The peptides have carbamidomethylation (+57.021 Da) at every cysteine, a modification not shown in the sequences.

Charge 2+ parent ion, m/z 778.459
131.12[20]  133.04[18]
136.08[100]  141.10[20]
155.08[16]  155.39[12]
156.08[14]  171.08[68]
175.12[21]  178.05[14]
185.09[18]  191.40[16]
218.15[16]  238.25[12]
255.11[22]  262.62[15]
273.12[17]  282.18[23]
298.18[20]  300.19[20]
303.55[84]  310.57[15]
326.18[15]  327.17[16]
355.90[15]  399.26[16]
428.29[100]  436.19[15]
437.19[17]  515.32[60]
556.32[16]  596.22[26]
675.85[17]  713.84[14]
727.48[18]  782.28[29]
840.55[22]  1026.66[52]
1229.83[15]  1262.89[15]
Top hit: SAGGASVSVLVLSPLAK (90%)
Modifications: none; Formula: C69H122N18O22; Calculated monoisotopic mass: 1554.8981 Da; Bonds covered: 7 of 16; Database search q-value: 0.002; Organism: Equus caballus; Termini: one end was not made by the enzyme
Interpreted peaks: 218.15 -> y2; 428.29 -> y4; 515.32 -> y5; 727.48 -> y7; 840.55 -> y8; 1026.66 -> y10; 273.12 -> b4; 255.11 -> b4-H2O; 282.18 -> PLA internal; 298.18 -> LSP internal; 300.19 -> SVL internal; 399.26 -> VSVL internal

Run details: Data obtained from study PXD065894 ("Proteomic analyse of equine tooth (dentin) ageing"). Material from Equus caballus was analysed. Label-free proteomics of equine cheek tooth dentin to find protein changes with ageing and with dental disease (apical infection). Teeth came from three groups of five horses: mature adult, old (healthy, age-matched control for disease) and diseased; this dataset is the dentin part of a four-tissue study. The sample: material: dentin. Digest: trypsin. The spectra were recorded on Q Exactive HF.